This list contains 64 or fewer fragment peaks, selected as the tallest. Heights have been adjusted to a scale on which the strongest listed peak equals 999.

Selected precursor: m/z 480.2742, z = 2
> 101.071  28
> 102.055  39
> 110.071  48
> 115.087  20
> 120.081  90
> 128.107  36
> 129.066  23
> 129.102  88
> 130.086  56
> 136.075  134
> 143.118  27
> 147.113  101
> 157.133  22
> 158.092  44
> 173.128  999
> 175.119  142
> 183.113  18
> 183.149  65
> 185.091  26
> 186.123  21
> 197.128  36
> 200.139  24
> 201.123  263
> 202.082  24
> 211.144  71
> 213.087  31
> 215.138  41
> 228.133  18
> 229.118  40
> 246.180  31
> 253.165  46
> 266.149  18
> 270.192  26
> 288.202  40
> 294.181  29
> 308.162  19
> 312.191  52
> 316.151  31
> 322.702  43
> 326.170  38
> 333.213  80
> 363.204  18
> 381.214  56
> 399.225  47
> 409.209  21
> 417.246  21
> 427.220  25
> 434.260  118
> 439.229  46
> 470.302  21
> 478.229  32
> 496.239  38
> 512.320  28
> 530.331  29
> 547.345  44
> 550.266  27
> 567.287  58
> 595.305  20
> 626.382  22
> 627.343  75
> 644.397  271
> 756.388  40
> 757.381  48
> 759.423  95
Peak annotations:
147.113 y1 +K
246.180 y2 +V
333.213 y3 +S
434.260 y4 +T
547.345 y5 +L
644.397 y6 +P
322.702 y6++
759.423 y7 +D
201.123 b2 +SL
316.151 b3 +D
129.102 y1-H2O
130.086 y1-NH3
626.382 y6-H2O
183.113 b2-H2O
173.128 a2
183.149 int. PL-CO
185.091 int. DP-CO
197.128 int. LT-H2O
211.144 int. PL
213.087 int. DP
215.138 int. LT
229.118 int. LD
294.181 int. PLT-H2O
312.191 int. PLT
326.170 int. LDP
399.225 int. PLTS
427.220 int. DPLT
Sequences that fit:
- SLDPLTSVK (confidence 0.99)
PTMs: none
Elemental formula: C42H74N10O15
Error: +0.3 ppm
Share of listed intensity explained: 65%
Bond coverage: 7 of 8
Order not shown by the fragments: S1-L2

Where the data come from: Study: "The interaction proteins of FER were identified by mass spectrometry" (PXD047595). Origin (species): Arabidopsis thaliana. Experimental condition: genotype: FER-GFP transgenic; treatment: FER-GFP pull-down. The proteins underwent trypsin digestion. Fragmentation: HCD; instrument: Q Exactive Plus.